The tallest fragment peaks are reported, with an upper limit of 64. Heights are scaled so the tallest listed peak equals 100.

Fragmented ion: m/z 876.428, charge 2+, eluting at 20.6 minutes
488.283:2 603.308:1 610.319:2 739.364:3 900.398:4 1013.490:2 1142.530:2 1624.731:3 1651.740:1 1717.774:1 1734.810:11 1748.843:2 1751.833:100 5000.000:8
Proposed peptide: KQE(-18.01)LEEIC(+57.02)HDLEAR (speculative); else KQELE(-18.01)EIC(+57.02)HDLEAR (speculative)
The site of the modification is ambiguous.
Neutral mass: 1750.841 Da
Peak labels for the first candidate: {"y4+": 488.28, "y5+": 603.31, "b5+": 610.32, "b6+": 739.36, "y7+": 900.40, "y8+": 1013.49, "y9+": 1142.53, "p+": 1751.83}

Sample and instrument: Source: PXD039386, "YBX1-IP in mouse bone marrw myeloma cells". Sample: Mus musculus. Cell lysis, YBX1 immunoprecipitation, SDS-PAGE, in-gel reduction (DTT), alkylation (iodoacetamide) and trypsin digestion, peptide extraction with acetonitrile/formic acid; LC-MS/MS on Q Exactive HF. The sample: material: bone marrow myeloma cells; treatment: immunoprecipitation with anti-YBX1 antibody; extract: YBX1 immunoprecipitate, in-gel trypsin digest. The proteins were cleaved with trypsin. Fragmentation was carried out by CID, with Q Exactive HF as the instrument.